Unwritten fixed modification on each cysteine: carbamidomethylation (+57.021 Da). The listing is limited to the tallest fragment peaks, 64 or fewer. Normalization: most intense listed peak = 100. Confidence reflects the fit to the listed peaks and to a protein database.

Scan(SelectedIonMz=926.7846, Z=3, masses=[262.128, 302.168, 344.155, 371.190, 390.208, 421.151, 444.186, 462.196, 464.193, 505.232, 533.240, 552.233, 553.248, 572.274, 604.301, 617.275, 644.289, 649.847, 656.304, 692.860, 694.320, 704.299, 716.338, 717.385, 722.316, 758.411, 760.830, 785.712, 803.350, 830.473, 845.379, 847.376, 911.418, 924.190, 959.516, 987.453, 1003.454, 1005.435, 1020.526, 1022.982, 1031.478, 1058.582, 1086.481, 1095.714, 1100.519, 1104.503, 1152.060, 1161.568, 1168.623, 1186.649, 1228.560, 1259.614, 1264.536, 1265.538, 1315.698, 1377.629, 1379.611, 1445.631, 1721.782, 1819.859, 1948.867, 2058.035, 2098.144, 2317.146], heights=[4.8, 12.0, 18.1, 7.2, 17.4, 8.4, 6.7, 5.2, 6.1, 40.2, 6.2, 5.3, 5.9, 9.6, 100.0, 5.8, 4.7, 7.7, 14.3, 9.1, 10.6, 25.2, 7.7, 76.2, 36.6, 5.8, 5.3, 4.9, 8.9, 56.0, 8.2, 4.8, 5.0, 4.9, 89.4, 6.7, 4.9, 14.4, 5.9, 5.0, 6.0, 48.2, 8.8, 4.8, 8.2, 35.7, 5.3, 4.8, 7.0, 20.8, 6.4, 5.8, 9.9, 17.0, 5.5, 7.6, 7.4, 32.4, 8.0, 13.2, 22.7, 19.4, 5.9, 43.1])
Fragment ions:
ion	m/z
y3 +SQR	390.208
y4 +D	505.232
y5 +V	604.301
y6 +I	717.385
y7 +L	830.473
y8 +E	959.516
y9 +V	1058.582
y10 +Q	1186.649
y20	2317.146
b3 +SIT	302.168
b4 +C	462.196
b6 +PY	722.316
b9 +PDA	1005.435
b10 +V	1104.503
b11 +C	1264.536
b12 +I	1377.629
b16	1819.859
b17 +E	1948.867
y10-H2O	1168.623
y12-NH3++	692.860
y18-NH3++	1020.526
b4-H2O	444.186
b6-H2O	704.299
b10-H2O	1086.481
a6	694.320
int SQQ	344.155
int CPY	421.151
int PDAVCI	656.304
Top candidate: SITCPYPDAVCISQQVELIVDSQR (secure)
Mods: only the fixed ones
Calculated mass: 2777.3364 Da
Error: -1.6 ppm
Backbone bonds with an ion: 15 of 23
Observed mass: 2777.332 Da
Stretches of unproven order: S1-T3, P5-Y6, P7-A9, S13-Q14, S22-R24

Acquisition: The sample material stems from Mus musculus. Sample conditions: material: sperm from caudal epididymis; time: 8 weeks old; multiplexed genotypes: Tmem232 knockout and wild type. Protein cleavage by trypsin. MS instrument: timsTOF Pro. Peaks come from MaxQuant's processed lists, in which most multiply charged fragments are given as 1+.